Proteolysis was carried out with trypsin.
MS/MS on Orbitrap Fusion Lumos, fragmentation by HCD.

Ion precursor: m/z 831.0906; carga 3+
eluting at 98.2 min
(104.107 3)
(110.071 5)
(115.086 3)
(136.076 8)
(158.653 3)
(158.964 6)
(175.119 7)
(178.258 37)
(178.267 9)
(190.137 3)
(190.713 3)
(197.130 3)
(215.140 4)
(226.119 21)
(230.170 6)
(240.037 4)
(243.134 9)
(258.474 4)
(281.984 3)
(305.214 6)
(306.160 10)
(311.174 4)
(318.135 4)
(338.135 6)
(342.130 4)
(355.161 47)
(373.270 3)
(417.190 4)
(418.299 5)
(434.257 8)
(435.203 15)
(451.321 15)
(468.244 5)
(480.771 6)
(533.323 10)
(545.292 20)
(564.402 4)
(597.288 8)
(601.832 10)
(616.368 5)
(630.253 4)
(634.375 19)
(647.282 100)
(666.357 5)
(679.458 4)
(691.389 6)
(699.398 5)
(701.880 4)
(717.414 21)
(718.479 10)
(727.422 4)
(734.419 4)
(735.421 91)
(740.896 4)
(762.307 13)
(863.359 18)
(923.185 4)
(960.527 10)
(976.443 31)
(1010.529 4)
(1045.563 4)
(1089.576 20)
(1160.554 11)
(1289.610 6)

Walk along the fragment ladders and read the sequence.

The precursor ion at m/z 831.0906 carries charge 3+, so its neutral mass is 2490.250 Da.

y series, C-terminal end first, starting from the mass of water plus a proton (19.018):
y1 175.119: +156.101 = R
y2 306.160: +131.041 = M
y3 435.203: +129.043 = E
y5 647.282: +212.079 = a gap that fits D + P (order open)
y6 762.307: +115.025 = D
y7 863.359: +101.052 = T
y8 976.443: +113.084 = L/I
y10 1160.554: +184.111 = a gap that fits A + L/I (order open)
y11 1289.610: +129.056 = E
Last y ion to whole peptide (MH+): 1201.65 = a stretch of undetermined residues

b ladder (N-terminus first), start = proton (1.007):
b1 434.257: +433.250 = E with the terminal +304.21
b2 533.323: +99.066 = V
b3 634.375: +101.052 = T
b4 735.421: +101.046 = T
b6 960.527: +225.106 = a gap that fits P + Q (order open)
b7 1089.576: +129.049 = E

Between the cleavages of b 1089.576 and y 1289.610, by the precursor mass: 113.08 = L/I

So far the sequence reads (+304.21)-EVTT<gap 225.106>ELE<gap 184.111>LTD<gap 212.079>EMR, with masses in place of the unread parts. L is written for L/I.

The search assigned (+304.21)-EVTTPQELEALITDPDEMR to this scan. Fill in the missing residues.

225.106: PQ, 225.111 by calculation
184.111: AL, 184.121 by calculation
212.079: PD, 212.080 by calculation
The whole peptide comes to 2490.248 Da, against 2490.250 measured.

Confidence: 99%
Marked peaks: y1 175.119 | int(IT-18) 197.130 | int(IT) 215.140 | int(PQ) 226.119 | int(EL) 243.134 | whole tag 305.214 | y2 306.160 | int(PDE) 342.130 | int(PQE) 355.161 | y3-18 417.190 | b1 434.257 | y3 435.203 | int(PQEL) 468.244 | b2 533.323 | int(PQELE) 597.288 | b3-18 616.368 | y5-17 630.253 | b3 634.375 | y5 647.282 | b4-18 717.414 | b4 735.421 | y6 762.307 | y7 863.359 | b6 960.527 | y8 976.443 | b7 1089.576 | y10 1160.554 | y11 1289.610